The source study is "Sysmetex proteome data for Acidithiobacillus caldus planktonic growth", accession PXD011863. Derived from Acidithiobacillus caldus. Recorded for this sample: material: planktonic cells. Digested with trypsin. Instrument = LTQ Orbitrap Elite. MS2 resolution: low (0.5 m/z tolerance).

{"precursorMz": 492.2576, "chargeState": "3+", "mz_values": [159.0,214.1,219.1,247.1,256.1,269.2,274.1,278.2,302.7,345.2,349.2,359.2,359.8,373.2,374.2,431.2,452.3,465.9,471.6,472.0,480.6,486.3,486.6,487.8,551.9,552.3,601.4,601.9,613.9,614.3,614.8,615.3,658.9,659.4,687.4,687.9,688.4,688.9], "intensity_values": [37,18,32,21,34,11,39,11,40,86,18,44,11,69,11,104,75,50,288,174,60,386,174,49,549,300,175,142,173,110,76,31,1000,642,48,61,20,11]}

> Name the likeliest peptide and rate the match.
- GTDVQAWIRGCRL [99%]

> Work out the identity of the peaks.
{"256.1": "b3-H2O", "274.1": "b3", "302.7": "y5(2+)", "345.2": "a4", "359.2": "y6(2+)", "431.2": "y4-NH3", "452.3": "y7(2+)", "486.3": "prec-H2O(3+)", "551.9": "y9(2+)", "601.4": "y10(2+)", "658.9": "y11(2+)"}

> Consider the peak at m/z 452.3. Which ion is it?
The signal at m/z 452.3 corresponds to y7(2+), namely the last 7 residues (WIRGCRL), charge 2+.